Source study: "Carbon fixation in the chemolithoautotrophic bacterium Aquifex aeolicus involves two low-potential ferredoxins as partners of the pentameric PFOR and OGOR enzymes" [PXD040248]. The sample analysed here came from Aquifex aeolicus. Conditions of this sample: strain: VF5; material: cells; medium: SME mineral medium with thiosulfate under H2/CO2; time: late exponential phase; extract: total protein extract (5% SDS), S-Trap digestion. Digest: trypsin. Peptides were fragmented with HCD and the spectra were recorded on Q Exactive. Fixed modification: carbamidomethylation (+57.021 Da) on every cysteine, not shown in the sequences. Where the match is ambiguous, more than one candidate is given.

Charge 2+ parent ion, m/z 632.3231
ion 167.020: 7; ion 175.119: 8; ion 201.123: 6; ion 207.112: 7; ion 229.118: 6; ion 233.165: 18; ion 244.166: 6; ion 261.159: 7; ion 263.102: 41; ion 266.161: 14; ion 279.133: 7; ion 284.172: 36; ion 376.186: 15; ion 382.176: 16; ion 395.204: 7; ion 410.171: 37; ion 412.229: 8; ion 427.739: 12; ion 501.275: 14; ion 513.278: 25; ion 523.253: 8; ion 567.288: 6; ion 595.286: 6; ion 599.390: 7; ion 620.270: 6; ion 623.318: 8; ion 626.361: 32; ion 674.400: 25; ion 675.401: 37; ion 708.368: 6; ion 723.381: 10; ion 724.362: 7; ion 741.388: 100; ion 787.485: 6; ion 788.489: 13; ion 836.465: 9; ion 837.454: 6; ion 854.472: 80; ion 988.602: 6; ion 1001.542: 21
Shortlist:
#1 [Formyl]-YAFLDLTQHK (90%)
Chemical formula: C59H86N14O17; Calculated monoisotopic mass: 1262.6295 Da; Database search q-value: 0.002; Source protein: Metallophosphoesterase TT1561-like domain-containing protein (aq_1956, O67769); Protein's organism: Aquifex aeolicus; Neutral mass: 1262.632 Da
Assigned peaks: internal LD-CO at 201.123 | internal LD at 229.118 | internal FL-CO at 233.165 | internal FL at 261.159 | b2 at 263.102 | y2-H2O at 266.161 | y2 at 284.172 | internal FLD at 376.186 | a3 at 382.176 | y3-NH3 at 395.204 | b3 at 410.171 | y3 at 412.229 | y7^2 at 427.739 | y8^2 at 501.275 | y4 at 513.278 | b4 at 523.253 | b5-H2O at 620.270 | parent-H2O^2 at 623.318 | y5 at 626.361 | y6-H2O at 723.381 | y6-NH3 at 724.362 | y6 at 741.388 | y7-H2O at 836.465 | y7 at 854.472 | y8 at 1001.542